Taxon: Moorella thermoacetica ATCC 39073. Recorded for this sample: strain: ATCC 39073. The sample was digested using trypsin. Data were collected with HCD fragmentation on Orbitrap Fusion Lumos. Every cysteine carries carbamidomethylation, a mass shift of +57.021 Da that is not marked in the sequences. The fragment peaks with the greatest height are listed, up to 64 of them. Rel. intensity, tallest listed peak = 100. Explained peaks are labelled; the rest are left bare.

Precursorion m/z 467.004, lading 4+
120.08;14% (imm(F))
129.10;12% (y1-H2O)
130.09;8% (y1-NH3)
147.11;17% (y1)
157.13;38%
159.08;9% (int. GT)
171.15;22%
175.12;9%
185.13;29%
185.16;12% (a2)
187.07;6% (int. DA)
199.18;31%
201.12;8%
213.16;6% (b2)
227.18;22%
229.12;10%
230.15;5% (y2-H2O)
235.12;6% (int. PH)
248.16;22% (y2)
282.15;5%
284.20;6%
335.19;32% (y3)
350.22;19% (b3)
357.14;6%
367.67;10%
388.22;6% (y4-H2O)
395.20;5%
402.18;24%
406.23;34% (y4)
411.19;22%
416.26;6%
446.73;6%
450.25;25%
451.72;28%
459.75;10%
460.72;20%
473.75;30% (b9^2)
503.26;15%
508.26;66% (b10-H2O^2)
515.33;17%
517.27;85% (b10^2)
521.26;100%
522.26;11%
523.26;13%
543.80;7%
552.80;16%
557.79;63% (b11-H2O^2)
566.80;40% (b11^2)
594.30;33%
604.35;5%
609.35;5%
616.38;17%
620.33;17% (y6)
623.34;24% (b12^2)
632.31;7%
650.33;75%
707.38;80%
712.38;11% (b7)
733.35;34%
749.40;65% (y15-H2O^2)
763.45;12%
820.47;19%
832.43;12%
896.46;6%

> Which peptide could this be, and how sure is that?
IVHGGTFPHSVLVDASTK
How sure: secure, 99%
Other contenders: nothing close
Probably mixed in: GNFTVQIR [z=2] - 175.12 y1, 416.26 y3, 515.33 y4, 616.38 y5, 763.45 y6